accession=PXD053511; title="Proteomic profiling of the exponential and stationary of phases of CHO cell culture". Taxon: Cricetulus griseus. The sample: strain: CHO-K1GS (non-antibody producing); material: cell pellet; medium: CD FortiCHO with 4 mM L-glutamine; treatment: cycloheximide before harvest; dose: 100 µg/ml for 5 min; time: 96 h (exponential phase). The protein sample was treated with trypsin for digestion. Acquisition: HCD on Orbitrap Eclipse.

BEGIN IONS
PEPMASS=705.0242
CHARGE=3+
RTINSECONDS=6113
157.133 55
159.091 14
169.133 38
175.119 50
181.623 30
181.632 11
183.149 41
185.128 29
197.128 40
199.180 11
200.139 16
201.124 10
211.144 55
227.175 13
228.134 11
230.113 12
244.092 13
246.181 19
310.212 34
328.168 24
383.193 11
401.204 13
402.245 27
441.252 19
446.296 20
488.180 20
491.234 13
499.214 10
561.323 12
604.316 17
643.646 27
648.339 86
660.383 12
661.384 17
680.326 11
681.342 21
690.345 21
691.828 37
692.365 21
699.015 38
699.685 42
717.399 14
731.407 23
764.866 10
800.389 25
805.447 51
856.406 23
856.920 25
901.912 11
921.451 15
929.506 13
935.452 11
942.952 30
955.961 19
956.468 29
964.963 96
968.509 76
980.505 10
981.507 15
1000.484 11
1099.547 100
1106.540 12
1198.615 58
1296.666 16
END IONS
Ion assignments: none made
Peptide call: not identified